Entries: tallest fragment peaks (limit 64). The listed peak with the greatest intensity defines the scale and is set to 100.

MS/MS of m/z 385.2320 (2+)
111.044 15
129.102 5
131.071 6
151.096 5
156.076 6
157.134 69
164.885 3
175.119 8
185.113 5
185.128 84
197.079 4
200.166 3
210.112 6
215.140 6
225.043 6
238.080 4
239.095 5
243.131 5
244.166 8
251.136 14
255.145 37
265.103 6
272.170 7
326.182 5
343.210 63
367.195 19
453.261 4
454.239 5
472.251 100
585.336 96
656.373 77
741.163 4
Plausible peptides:
#1 LAIEAPR: high, 99%
Modified residues: none; Precursor mass error: +0.1 ppm; Share of listed intensity explained: 80%; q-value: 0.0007; Source protein: Penicillin-binding protein with a N-terminal TonB-box (CD630_11480, Q18B08); Order not fixed by the main ion series: none
Fragment matches:
111.044 15 none
129.102 5 none
131.071 6 none
151.096 5 none
156.076 6 none
157.134 69 a2+
164.885 3 none
175.119 8 y1+
185.113 5 none
185.128 84 b2+
197.079 4 none
200.166 3 none
210.112 6 none
215.140 6 none
225.043 6 none
238.080 4 none
239.095 5 none
243.131 5 none
244.166 8 none
251.136 14 none
255.145 37 y2-NH3+
265.103 6 none
272.170 7 y2+
326.182 5 y3-NH3+
343.210 63 y3+
367.195 19 none
453.261 4 none
454.239 5 y4-H2O+
472.251 100 y4+
585.336 96 y5+
656.373 77 y6+
741.163 4 none

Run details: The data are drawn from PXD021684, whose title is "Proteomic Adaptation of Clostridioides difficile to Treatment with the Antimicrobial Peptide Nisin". The sample comes from Clostridioides difficile 630. Sample details: strain: 630Δerm; genotype: wild type; material: cells; medium: brain heart infusion; treatment: none (control, before nisin); time: 0 min; extract: membrane fraction; method: Q Exactive, top10 DDA. Proteolysis was carried out with trypsin. Method used for fragmentation: HCD.